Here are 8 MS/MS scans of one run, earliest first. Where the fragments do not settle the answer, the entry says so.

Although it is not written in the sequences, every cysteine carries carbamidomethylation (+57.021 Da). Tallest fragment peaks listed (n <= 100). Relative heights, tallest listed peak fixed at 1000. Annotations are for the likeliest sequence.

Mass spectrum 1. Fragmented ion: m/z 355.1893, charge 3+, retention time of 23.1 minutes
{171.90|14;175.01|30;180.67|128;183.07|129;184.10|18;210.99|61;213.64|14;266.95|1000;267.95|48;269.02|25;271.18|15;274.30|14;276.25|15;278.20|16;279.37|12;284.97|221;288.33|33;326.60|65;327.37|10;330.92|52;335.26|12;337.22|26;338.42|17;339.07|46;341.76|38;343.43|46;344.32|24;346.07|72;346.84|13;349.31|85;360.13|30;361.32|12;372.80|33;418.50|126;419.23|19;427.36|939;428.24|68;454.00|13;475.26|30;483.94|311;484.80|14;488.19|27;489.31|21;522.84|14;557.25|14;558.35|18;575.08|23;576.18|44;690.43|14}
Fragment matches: 175.01 [y1], 360.13 [y3], 180.67 [y3++], 576.18 [y5], 427.36 [y7++], 483.94 [y8++], 210.99 [b2], 488.19 [b4], 575.08 [b5], 183.07 [a2], 284.97 [y7+++ or y2-H2O], 418.50 [y7-H2O++ or y7-NH3++], 349.31 [precursor-H2O+++]
Suggested sequence: PIYNSEGKR
How sure: near certain

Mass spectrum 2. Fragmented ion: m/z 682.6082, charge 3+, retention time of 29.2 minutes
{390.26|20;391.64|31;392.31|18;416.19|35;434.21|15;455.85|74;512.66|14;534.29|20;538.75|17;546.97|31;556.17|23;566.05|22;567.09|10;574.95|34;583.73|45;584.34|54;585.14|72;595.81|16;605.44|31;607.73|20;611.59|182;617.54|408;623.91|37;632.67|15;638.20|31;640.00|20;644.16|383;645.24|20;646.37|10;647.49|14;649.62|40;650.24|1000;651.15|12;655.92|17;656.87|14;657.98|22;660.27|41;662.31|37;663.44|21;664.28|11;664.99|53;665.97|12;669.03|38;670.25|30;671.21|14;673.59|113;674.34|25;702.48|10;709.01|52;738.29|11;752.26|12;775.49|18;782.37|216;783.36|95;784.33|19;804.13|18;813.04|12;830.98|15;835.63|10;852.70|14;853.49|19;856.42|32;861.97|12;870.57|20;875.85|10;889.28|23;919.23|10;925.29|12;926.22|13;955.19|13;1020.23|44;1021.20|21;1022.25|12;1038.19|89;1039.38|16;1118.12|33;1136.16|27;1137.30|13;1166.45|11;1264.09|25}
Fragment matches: 416.19 [y4], 782.37 [y8], 856.42 [b7], 1136.16 [b9], 546.97 [y11-H3PO4++], 611.59 [y12-H3PO4++], 870.57 [y16-H3PO4++], 1038.19 [b9-H3PO4], 583.73 [b10-H3PO4++], 650.24 [precursor-H3PO4+++], 783.36 [y8 iso1], 1039.38 [b9-H3PO4 iso1], 1137.30 [b9 iso1]
Suggested sequence: HASS[Phospho]S[Phospho]PES[Phospho]LKPTPAPGSR
How sure: toss-up
Also possible: HAS[Phospho]SS[Phospho]PES[Phospho]LKPTPAPGSR (long shot); HAS[Phospho]S[Phospho]SPES[Phospho]LKPTPAPGSR (long shot)
The doubt is over which residue is modified.

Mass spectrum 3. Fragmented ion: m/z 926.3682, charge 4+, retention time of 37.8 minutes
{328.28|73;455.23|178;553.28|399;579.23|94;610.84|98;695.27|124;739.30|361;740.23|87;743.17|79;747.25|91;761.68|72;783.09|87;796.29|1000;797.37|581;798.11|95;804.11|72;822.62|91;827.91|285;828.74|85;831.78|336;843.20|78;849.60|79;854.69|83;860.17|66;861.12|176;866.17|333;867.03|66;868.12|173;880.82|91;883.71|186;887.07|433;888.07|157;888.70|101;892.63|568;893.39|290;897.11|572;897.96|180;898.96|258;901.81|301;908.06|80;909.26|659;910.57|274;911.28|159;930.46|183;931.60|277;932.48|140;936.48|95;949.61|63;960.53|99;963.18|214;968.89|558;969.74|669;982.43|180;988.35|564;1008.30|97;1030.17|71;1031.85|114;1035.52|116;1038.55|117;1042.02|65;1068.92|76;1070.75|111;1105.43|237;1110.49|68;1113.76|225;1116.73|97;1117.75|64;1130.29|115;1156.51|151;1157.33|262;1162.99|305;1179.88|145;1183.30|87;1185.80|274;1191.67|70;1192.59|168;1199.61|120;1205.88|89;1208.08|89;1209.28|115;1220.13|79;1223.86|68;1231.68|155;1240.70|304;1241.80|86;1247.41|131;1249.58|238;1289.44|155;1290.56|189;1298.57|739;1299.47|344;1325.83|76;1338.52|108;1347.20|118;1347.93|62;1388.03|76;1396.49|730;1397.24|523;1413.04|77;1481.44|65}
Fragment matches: 579.23 [y5], 739.30 [y6], 796.29 [y7], 909.26 [y8], 455.23 [y8++], 1008.30 [y9], 1105.43 [y10], 553.28 [y10++], 610.84 [y11++], 1247.41 [y23++], 831.78 [y23+++], 1413.04 [y27++], 747.25 [b6], 963.18 [b8], 1205.88 [b22++], 804.11 [b22+++], 1240.70 [b23++], 827.91 [b23+++], 1298.57 [b24++], 866.17 [b24+++], 1347.20 [b25++], 1396.49 [b26++], 931.60 [b26+++], 1481.44 [b28++], 988.35 [b28+++], 1110.49 [b11-H3PO4], 1249.58 [b24-H3PO4++], 1347.93 [b26-H3PO4++], 1156.51 [b22-H3PO4++ or b32+++], 901.81 [precursor-H3PO4++++], 740.23 [y6 iso1], 797.37 [y7 iso1]
Suggested sequence: S[Phospho]QGCHPESSSAPSS[Phospho]PDALHTDTADPVLGCSEESK via the M+2 peak
How sure: long shot
Also possible: SQGCHPESS[Phospho]SAPSS[Phospho]PDALHTDTADPVLGCSEESK via the M+2 peak (long shot); SQGCHPESSS[Phospho]APSS[Phospho]PDALHTDTADPVLGCSEESK via the M+2 peak (long shot); SQGCHPES[Phospho]SSAPSS[Phospho]PDALHTDTADPVLGCSEESK via the M+2 peak (long shot)
The doubt is over which residue is modified.

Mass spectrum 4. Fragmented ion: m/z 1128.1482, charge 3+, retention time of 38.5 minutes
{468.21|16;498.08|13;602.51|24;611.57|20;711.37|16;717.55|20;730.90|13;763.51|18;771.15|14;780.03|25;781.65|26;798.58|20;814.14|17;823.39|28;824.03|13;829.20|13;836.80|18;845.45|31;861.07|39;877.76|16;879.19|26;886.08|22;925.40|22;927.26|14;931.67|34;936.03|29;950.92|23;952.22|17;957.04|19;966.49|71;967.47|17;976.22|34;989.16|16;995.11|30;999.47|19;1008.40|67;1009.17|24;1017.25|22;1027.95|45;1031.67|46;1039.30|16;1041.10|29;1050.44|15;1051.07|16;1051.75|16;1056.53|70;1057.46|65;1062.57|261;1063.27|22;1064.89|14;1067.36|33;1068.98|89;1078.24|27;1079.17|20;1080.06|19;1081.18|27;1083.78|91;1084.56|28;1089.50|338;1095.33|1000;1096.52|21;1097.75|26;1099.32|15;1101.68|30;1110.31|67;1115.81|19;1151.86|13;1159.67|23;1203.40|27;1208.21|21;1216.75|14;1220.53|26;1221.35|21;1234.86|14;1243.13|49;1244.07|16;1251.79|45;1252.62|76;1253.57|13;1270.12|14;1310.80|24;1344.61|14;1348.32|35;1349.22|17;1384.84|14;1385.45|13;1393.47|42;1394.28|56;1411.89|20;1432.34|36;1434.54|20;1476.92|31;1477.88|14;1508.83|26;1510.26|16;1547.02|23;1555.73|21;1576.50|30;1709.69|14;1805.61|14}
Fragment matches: 966.49 [y10], 780.03 [y15++], 879.19 [b10], 845.45 [y17-H3PO4++], 1083.78 [y31-H2O+++], 1252.62 [b14-H3PO4], 1159.67 [b23-H3PO4++], 1089.50 [y21-H3PO4++ or b12-NH3], 1095.33 [precursor-H3PO4+++], 967.47 [y10 iso1]
Suggested sequence: GGGEGAS[Phospho]PADARFPEDQTPITNS[Phospho]PASAGDHVGR via the M+1 peak
How sure: likely
Also possible: GGGEGAS[Phospho]PADARFPEDQT[Phospho]PITNSPASAGDHVGR via the M+1 peak (long shot); GGGEGAS[Phospho]PADARFPEDQTPIT[Phospho]NSPASAGDHVGR via the M+1 peak (long shot)
The doubt is over which residue is modified.

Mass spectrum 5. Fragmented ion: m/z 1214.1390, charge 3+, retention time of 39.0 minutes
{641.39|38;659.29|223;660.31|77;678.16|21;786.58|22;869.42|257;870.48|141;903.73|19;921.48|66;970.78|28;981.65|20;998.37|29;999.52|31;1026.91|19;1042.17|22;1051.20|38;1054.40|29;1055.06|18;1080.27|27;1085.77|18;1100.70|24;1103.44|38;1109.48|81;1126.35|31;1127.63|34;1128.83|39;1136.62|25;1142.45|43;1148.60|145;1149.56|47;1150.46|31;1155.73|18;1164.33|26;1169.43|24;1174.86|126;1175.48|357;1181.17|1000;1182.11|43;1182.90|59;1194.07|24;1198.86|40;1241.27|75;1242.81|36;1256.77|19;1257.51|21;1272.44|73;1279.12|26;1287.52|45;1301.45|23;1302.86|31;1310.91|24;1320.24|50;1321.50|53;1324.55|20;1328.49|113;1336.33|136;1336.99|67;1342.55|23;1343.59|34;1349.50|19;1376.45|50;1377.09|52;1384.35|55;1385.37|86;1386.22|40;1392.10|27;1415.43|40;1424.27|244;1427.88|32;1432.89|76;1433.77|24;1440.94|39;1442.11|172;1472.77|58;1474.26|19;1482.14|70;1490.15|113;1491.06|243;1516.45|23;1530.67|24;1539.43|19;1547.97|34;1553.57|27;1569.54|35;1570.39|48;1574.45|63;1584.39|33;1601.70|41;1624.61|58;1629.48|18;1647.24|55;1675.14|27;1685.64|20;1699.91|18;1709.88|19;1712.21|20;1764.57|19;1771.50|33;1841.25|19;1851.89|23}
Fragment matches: 659.29 [y7], 869.42 [y9], 998.37 [y10], 1342.55 [y13], 1103.44 [y20++], 1712.21 [y30++], 1148.60 [b19++], 1109.48 [y11-NH3], 1324.55 [y13-H2O], 921.48 [y18-H3PO4++], 1054.40 [y20-H3PO4++], 1301.45 [b11-NH3], 1601.70 [b14-H3PO4], 1336.33 [b23-H3PO4++], 1385.37 [b23++ or b24-H3PO4++], 1490.15 [y26++ or b26-H3PO4++], 1181.17 [precursor-H3PO4+++], 870.48 [y9 iso1]
Suggested sequence: SQSELDDQHDYDS[Phospho]VAS[Phospho]DEDTDQEPLPSAGATR via the M+2 peak
How sure: very likely

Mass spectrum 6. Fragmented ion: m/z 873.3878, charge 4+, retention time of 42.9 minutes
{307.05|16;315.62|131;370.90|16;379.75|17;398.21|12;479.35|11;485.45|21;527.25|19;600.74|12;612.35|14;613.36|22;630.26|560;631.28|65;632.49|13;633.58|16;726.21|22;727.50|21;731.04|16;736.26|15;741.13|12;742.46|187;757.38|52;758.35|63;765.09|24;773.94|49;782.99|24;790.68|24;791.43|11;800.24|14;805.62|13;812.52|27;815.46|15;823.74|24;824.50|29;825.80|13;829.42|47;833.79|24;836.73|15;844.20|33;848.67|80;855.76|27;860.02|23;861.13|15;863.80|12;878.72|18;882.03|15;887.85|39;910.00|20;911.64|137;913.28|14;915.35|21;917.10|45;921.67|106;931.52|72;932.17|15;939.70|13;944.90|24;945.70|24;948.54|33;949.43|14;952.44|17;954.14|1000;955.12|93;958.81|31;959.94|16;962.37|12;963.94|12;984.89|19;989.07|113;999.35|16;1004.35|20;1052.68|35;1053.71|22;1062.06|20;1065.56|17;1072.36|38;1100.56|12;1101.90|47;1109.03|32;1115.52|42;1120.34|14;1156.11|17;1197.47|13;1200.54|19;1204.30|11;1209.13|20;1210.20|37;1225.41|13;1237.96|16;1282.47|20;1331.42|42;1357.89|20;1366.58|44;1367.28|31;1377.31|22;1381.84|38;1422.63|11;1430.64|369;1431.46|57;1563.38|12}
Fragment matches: 630.26 [y5], 315.62 [y5++], 758.35 [y6], 829.42 [y7], 1072.36 [y10], 757.38 [y14++], 742.46 [b12++], 931.52 [b16++], 989.07 [b17++], 1101.90 [b19++], 1366.58 [b25++], 911.64 [b25+++], 1430.64 [b26++], 1381.84 [b26-H3PO4++], 921.67 [b26-H3PO4+++], 954.14 [b26+++ or b27-H3PO4+++], 631.28 [y5 iso1]
Suggested sequence: RLS[Phospho]LT[Phospho]PDPEKGEPPALDPESQGGEAQPPECK via the M+1 peak
How sure: near certain

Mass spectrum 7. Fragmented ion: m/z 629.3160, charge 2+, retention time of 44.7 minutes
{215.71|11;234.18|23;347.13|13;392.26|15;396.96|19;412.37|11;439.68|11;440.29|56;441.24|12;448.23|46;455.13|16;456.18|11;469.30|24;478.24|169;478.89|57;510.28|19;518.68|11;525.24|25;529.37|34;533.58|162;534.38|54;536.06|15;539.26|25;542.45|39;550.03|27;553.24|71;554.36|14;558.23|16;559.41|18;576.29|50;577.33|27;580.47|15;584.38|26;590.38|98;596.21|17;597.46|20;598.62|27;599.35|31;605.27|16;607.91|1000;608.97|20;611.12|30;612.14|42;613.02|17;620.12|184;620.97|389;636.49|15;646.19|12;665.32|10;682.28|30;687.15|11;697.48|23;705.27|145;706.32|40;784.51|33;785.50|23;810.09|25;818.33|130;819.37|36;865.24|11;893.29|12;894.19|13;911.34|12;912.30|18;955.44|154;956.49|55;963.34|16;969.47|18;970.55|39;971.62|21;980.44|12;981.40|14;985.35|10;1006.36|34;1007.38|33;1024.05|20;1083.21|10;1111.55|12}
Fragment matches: 234.18 [y2], 448.23 [y4], 576.29 [y5], 705.27 [y6], 818.33 [y7], 955.44 [y8], 478.24 [y8++], 542.45 [y9++], 553.24 [b4], 682.28 [b5], 1006.36 [b8-H2O], 525.24 [a4], 620.12 [precursor-H2O++], 554.36 [b4 iso1], 706.32 [y6 iso1], 819.37 [y7 iso1], 956.49 [y8 iso1]
Suggested sequence: [Carbamyl]-MQHLEQTLSK
How sure: very likely

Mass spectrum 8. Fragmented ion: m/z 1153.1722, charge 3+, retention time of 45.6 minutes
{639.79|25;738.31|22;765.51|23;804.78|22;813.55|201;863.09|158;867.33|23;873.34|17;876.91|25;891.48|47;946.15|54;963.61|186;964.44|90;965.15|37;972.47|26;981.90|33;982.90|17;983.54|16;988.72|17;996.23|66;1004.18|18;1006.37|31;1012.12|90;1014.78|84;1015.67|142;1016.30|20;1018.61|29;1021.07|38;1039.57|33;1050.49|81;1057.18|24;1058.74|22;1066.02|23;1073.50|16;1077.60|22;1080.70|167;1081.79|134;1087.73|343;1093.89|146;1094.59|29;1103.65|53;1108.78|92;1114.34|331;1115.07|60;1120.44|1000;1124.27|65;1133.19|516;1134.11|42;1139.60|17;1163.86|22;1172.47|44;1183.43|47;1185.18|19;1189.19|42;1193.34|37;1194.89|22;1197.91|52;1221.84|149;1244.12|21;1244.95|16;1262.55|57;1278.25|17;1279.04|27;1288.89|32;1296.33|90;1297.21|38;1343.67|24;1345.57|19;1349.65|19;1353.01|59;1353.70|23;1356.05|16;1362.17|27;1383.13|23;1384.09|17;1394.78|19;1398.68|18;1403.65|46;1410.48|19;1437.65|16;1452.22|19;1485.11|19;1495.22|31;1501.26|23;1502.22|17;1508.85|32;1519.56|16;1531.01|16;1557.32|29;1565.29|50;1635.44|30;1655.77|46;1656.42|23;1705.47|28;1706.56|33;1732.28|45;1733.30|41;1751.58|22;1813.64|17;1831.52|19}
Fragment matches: 891.48 [y8], 1006.37 [y9], 813.55 [y15++], 863.09 [y16++], 1133.19 [y21++], 1015.67 [y27-H2O+++], 1120.44 [precursor-H3PO4+++]
Suggested sequence: LNS[Phospho]QES[Phospho]DEEPQISDVPHISKGDMAAQITTR via the M+1 peak
How sure: very likely

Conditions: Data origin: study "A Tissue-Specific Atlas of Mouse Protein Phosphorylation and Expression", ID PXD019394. This one is from Mus musculus. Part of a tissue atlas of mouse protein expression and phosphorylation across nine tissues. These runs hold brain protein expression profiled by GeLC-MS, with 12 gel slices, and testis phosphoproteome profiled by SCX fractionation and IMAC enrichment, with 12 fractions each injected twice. Conditions of this sample: run type: fraction series; material: testis; extract: phosphopeptides, SCX-IMAC enrichment; fraction: 8. The sample was digested using trypsin. MS instrument: LTQ Orbitrap | fragmentation: CID. The fragment scans are low resolution (about ±0.5 m/z).